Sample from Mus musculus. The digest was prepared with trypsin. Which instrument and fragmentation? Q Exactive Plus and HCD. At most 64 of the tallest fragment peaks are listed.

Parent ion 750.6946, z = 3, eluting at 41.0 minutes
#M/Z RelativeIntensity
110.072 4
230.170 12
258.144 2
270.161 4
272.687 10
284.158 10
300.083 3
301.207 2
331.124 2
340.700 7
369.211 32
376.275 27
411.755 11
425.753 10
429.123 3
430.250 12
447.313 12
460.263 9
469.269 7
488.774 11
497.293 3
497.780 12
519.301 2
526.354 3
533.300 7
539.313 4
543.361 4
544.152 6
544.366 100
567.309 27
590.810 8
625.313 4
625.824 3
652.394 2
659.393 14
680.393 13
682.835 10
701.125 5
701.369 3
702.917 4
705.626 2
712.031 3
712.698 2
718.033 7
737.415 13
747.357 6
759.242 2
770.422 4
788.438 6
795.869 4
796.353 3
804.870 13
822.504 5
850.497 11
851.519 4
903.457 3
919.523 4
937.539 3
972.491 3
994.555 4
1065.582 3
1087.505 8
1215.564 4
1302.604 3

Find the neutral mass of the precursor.
The value is 2249.062 Da, the product of (m/z − 1.00728) and 3.

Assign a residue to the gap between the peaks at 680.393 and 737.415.
Observed difference: 57.022. Matching residue: glycine (G). Residue mass: 57.021.

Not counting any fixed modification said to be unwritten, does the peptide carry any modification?
Yes, namely a TMT 6/10/11-plex tag on the N-terminus, phosphorylation on S11 and a TMT 6/10/11-plex tag on K17.

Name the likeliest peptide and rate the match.
1) [TMT6plex]-AEHLGLSGADS[Phospho]DEDPAK[TMT6plex]	99%

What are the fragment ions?
110.072 -> imm. H, 230.170 -> cleaved tag, 258.144 -> internal-GLS, 272.687 -> y3²⁺, 284.158 -> b3²⁺, 301.207 -> b1, 331.124 -> internal-SGAD, 340.700 -> b4²⁺, 369.211 -> b5²⁺, 376.275 -> y1, 425.753 -> b6²⁺, 430.250 -> b2, 447.313 -> y2, 460.263 -> b7-H2O²⁺, 469.269 -> b7²⁺, 488.774 -> b8-H2O²⁺, 497.780 -> b8²⁺, 526.354 -> y3-H2O, 533.300 -> b9²⁺, 539.313 -> a3, 544.366 -> y3, 567.309 -> b3, 590.810 -> b10²⁺, 652.394 -> a4, 659.393 -> y4, 680.393 -> b4, 682.835 -> b12-H3PO4²⁺, 718.033 -> p-H3PO4³⁺, 737.415 -> b5, 747.357 -> b13-H3PO4²⁺, 770.422 -> y5-H2O, 788.438 -> y5, 796.353 -> b13²⁺, 804.870 -> b14-H3PO4²⁺, 822.504 -> a6, 850.497 -> b6, 903.457 -> y6, 919.523 -> b7-H2O, 937.539 -> b7, 972.491 -> y7-H3PO4, 994.555 -> b8, 1065.582 -> b9, 1087.505 -> y8-H3PO4, 1215.564 -> y10-H3PO4, 1302.604 -> y11-H3PO4

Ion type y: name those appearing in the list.
y1, y2, y3, y4, y5 and y6.

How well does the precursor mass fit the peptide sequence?
Using the theoretical m/z of 750.6946, one obtains an error of 0.0 ppm.